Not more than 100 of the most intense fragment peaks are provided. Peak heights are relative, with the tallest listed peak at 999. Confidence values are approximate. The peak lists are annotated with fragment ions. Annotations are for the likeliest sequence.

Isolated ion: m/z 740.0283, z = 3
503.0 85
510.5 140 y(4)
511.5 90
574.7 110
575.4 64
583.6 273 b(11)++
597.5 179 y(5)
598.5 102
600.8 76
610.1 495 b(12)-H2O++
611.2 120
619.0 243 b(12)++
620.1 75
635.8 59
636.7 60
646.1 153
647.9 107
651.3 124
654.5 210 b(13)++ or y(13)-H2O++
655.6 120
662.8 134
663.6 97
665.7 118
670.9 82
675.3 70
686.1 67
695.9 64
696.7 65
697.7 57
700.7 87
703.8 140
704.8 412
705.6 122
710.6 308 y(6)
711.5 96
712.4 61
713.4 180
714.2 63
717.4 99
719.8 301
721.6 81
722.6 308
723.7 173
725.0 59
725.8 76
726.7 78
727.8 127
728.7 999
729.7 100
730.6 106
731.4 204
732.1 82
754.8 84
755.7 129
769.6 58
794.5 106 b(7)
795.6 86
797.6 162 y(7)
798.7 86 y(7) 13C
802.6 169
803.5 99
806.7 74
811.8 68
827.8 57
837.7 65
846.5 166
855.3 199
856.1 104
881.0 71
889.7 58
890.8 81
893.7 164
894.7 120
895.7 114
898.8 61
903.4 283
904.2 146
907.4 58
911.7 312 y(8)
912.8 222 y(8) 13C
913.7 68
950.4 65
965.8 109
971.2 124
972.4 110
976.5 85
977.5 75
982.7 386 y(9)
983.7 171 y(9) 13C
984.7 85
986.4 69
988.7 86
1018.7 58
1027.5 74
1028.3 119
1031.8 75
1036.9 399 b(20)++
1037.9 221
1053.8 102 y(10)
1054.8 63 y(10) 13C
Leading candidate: FTM[+15.9949]PATEVGNTAANSISSYIK (0.99)
Molecular formula: C96H152N24O34S
Calculated monoisotopic mass: 2217.0623 Da
Share of listed intensity explained: 28%
Bonds covered: 9 of 20
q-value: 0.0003
Residues whose order the peaks leave open: F1-E7, V8-T11, S18-I20

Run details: Sample from Selaginella moellendorffii. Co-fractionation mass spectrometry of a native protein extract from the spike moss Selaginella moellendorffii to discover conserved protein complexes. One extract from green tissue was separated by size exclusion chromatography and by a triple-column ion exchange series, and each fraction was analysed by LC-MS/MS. Sample conditions: run type: fraction series; material: green tissue; extract: native protein extract, size exclusion chromatography; fraction: SEC fraction 30. Proteins were cut into peptides with trypsin. Recorded on Orbitrap Fusion Lumos. Fragment masses are of low resolution, good to about 0.5 m/z.